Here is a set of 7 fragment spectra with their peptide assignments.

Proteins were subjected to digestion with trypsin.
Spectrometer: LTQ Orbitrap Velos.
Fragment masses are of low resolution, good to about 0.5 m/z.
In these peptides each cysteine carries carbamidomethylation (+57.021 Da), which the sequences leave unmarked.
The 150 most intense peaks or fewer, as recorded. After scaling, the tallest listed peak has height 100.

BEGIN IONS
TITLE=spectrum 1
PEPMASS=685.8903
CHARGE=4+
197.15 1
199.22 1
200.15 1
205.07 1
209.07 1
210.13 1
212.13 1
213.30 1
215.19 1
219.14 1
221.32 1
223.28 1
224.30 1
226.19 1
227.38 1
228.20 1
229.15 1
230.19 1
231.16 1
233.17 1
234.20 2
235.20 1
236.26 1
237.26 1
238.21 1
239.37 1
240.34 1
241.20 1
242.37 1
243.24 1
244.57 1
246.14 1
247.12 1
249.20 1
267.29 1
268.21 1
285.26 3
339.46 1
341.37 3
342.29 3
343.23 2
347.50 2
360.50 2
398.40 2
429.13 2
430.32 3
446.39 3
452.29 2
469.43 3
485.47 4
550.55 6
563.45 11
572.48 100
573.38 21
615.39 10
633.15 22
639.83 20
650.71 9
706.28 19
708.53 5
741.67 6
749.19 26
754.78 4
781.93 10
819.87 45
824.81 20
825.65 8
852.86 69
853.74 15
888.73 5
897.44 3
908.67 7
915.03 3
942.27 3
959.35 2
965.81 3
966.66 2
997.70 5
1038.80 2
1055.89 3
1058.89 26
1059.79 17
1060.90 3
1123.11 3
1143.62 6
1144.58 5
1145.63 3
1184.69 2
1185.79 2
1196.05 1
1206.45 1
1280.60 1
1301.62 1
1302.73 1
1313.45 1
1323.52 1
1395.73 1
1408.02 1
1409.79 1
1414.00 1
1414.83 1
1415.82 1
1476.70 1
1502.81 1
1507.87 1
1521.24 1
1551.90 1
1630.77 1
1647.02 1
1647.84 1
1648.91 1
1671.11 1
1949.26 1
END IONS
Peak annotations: b3 285.26, y4-NH3 429.13, y4 446.39, a5 469.43, y19^3 or b14-H2O^2 706.28, y6 708.53, y20^3 749.19, y21^3 781.93, y22^3 819.87, y14^2 824.81, b16^2 or y23^3 852.86, y15^2 888.73, b10 965.81, b10+i 966.66, y19^2 1058.89, y20^2 1123.11
Putative peptide: GQVLVKPGSVKPHTKFEAEVYVLSK
Estimated probability: 0.99
Chemical formula: C127H206N32O35
Measured neutral mass: 2739.532 Da

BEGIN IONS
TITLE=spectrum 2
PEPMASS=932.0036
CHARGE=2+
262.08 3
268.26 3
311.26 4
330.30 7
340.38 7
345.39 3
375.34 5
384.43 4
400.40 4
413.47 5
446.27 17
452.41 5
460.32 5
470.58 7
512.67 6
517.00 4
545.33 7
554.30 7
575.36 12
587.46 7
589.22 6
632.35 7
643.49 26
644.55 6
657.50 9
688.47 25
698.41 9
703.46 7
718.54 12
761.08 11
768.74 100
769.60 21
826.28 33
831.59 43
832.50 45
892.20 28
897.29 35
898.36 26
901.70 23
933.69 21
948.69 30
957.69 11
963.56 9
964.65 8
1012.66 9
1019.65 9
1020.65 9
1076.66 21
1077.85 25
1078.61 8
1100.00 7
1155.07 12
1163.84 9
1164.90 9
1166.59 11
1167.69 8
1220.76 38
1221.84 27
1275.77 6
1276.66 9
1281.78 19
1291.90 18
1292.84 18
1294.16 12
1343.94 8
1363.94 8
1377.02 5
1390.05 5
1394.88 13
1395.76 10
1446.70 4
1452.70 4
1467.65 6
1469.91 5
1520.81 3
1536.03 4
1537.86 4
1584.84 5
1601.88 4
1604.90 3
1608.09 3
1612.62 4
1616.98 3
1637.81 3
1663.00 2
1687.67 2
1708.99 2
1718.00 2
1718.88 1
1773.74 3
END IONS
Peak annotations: y2 262.08, b3-NH3 311.26, y3 375.34, y4 446.27, b5-H2O 554.30, y5 575.36, b6 643.49, b6+i 644.55, y6 688.47, y15^2 768.74, y16^2 826.28, y8 948.69, y9 1019.65, y10 1076.66, y11 1163.84, y12 1220.76, y12+i 1221.84, y13 1291.90, y13+i 1292.84, y15 1536.03, b16 1601.88
Putative peptide: VLDPFAGSGALFLEALSR
Estimated probability: 0.99
Chemical formula: C86H135N21O25
Measured neutral mass: 1861.993 Da

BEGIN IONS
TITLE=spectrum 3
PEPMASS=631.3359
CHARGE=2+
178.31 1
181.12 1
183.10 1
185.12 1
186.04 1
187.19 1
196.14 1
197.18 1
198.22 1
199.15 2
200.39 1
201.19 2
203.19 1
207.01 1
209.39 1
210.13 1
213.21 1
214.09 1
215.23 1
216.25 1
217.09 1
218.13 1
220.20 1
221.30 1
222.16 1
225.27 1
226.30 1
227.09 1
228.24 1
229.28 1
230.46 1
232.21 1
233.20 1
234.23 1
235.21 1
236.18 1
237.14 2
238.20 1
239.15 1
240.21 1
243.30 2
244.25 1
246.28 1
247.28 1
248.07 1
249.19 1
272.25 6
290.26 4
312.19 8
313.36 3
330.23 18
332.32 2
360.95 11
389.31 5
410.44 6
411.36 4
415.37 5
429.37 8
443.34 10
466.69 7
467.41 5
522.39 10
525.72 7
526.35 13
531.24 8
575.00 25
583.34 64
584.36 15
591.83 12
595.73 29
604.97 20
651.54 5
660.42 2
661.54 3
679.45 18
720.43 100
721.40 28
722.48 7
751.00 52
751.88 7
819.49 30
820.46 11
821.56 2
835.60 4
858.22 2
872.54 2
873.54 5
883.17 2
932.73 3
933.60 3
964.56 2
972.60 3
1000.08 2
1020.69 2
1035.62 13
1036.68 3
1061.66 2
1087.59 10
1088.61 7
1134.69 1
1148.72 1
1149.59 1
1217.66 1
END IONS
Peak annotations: y2-H2O 272.25, y2 290.26, b3-H2O 312.19, b3 330.23, y6^2 360.95, y3 389.31, y7^2 410.44, a4 415.37, b4 443.34, y9-H2O^2 522.39, y4 526.35, y9^2 531.24, y10^2 575.00, y5 583.34, y5+i 584.36, a6 651.54, b6-H2O 661.54, b6 679.45, y6 720.43, y6+i 721.40, y7 819.49, y7+i 820.46, b8 873.54, b9 972.60, y9 1061.66, b10 1087.59, b10+i 1088.61
Putative peptide: ISELVHGHVDR
Estimated probability: 0.99
Chemical formula: C54H88N18O17
Measured neutral mass: 1260.657 Da

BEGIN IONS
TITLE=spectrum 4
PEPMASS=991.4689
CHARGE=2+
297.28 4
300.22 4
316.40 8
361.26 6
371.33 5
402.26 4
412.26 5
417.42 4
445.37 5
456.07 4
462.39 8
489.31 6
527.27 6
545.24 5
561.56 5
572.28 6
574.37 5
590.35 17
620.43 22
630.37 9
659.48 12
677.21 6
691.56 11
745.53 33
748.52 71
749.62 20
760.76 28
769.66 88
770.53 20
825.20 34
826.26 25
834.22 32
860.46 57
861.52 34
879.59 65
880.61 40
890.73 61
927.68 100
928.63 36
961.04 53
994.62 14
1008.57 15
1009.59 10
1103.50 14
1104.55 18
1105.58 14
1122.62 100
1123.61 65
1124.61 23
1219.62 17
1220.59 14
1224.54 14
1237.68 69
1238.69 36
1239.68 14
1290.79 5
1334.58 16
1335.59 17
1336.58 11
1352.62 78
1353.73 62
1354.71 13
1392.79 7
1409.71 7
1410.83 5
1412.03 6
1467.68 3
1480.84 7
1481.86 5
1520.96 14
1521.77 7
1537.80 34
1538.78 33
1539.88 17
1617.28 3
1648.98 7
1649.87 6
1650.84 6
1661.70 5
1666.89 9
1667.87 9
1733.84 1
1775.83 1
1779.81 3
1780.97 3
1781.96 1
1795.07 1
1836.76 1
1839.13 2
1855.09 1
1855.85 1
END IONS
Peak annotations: b3 316.40, y3 402.26, a4 417.42, b4 445.37, y4 489.31, y5 590.35, b6 630.37, y6 691.56, b7 745.53, y7 748.52, y7+i 749.62, y14^2 769.66, y15^2 834.22, b8 860.46, b8+i 861.52, y8 879.59, y8+i 880.61, y16^2 890.73, y9 1008.57, y9+i 1009.59, b10 1103.50, y10-H2O 1104.55, y10 1122.62, y10+i 1123.61, y11-H2O 1219.62, y11 1237.68, y11+i 1238.69, y12-H2O 1334.58, y12-NH3 1335.59, y12-NH3+i 1336.58, y12 1352.62, y12+i 1353.73, b13 1392.79, y13 1480.84, y13+i 1481.86, y14 1537.80, y14+i 1538.78, y15-H2O 1648.98, b16-H2O 1661.70, y15 1666.89, y15+i 1667.87, y16 1779.81, y16+i 1780.97
Putative peptide: MALEGKDDNEMGTTSVRK
Estimated probability: 0.99
Chemical formula: C79H136N24O31S2
Measured neutral mass: 1980.923 Da

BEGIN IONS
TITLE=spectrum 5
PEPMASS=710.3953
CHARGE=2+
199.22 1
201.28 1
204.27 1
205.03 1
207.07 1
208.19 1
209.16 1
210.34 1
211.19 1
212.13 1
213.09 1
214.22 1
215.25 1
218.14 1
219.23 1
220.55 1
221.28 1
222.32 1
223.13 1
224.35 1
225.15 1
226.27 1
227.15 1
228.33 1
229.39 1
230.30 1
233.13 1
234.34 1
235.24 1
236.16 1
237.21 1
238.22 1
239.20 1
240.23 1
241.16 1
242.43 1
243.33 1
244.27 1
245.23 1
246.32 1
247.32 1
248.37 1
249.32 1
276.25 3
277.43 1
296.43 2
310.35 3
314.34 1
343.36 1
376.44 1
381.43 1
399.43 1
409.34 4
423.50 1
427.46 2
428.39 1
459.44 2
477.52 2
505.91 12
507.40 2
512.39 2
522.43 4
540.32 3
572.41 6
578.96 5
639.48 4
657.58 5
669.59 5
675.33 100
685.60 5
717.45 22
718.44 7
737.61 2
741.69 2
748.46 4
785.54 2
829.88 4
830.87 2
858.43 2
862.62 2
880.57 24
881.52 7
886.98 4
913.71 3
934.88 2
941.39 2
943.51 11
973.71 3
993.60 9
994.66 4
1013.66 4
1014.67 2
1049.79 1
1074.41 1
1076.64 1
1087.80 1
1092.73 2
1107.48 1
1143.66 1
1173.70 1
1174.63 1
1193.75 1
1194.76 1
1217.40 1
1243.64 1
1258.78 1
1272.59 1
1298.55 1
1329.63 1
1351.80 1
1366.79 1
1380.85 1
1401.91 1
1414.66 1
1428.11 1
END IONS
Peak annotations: y2 276.25, b3-H2O 310.35, b4-H2O 409.34, b4 427.46, a5 512.39, b5-H2O 522.43, b5 540.32, b6-H2O 685.60, y7 717.45, y7+i 718.44, y8 880.57, y8+i 881.52, y9 993.60, y9+i 994.66, y10 1092.73
Putative peptide: LLTVLYPATGDTR
Estimated probability: 0.95
Chemical formula: C64H106N16O20
Measured neutral mass: 1418.776 Da

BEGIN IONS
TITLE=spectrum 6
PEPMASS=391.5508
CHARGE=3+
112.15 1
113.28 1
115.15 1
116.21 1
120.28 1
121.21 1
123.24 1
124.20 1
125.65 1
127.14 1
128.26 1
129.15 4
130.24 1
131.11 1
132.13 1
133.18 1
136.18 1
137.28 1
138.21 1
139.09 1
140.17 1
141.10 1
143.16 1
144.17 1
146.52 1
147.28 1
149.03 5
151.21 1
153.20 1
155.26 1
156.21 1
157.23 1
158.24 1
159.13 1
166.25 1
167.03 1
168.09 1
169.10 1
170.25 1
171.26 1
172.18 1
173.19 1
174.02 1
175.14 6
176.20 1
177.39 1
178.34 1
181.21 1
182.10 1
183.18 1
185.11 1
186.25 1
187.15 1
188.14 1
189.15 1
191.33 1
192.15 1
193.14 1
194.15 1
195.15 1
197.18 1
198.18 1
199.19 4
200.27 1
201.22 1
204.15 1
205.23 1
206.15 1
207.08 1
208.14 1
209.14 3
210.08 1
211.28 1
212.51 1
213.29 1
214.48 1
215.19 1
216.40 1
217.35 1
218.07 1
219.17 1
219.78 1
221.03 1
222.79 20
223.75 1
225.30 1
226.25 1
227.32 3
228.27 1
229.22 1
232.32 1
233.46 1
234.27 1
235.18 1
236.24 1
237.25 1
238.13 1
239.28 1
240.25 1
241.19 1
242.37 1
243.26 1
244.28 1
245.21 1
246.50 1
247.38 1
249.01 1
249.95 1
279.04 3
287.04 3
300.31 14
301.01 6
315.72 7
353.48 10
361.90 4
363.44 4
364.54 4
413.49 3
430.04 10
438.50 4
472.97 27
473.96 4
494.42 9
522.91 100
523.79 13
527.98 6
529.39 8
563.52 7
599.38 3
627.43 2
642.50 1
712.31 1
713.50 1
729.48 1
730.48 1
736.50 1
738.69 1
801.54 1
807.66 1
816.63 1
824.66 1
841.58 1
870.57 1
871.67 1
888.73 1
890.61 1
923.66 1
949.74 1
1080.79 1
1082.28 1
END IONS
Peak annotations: y1 175.14, y3^2 222.79, b6^2 301.01, y6-H2O^2 363.44, y7^2 or b4 430.04, y8^2 494.42, y9^2 522.91, b5 529.39
Putative peptide: KGEDVAELRR
Estimated probability: 0.99
Chemical formula: C48H85N17O17
Measured neutral mass: 1171.631 Da

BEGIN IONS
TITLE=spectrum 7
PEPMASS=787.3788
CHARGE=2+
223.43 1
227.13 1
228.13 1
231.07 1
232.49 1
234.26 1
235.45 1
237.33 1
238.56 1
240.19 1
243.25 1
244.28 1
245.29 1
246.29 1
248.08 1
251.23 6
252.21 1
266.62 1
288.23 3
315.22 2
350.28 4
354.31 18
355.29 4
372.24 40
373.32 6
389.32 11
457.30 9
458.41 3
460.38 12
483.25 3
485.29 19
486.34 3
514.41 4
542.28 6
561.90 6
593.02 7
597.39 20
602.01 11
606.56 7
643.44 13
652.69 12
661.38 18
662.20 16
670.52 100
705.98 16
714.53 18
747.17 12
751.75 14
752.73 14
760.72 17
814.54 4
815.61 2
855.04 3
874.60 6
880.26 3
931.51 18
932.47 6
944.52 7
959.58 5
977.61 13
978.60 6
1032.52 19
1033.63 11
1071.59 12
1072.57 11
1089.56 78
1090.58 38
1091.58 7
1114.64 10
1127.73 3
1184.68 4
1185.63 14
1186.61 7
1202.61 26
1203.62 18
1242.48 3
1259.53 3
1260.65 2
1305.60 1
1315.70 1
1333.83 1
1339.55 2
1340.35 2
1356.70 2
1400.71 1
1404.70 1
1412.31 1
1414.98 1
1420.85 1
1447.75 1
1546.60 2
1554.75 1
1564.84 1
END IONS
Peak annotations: y3-NH3 315.22, b3-H2O 354.31, b3-H2O+i 355.29, b3 372.24, b3+i 373.32, y4 389.32, a4 457.30, y5 460.38, b4 485.29, b4+i 486.34, a5 514.41, b5 542.28, y6 597.39, y12^2 602.01, b6 643.44, y13-H2O^2 661.38, y13^2 670.52, y14^2 705.98, b14^2 714.53, b8 814.54, b8+i 815.61, y8 874.60, y9 931.51, y9+i 932.47, b9-H2O 959.58, b9 977.61, b9+i 978.60, y10 1032.52, y10+i 1033.63, y11-H2O 1071.59, y11 1089.56, y11+i 1090.58, b10 1114.64, y12-H2O 1184.68, b11 1185.63, b11+i 1186.61, y12 1202.61, y12+i 1203.62, b13 1356.70
Putative peptide: YAHLGTGNYHAGNAK
Estimated probability: 0.99
Chemical formula: C69H100N22O21
Measured neutral mass: 1572.743 Da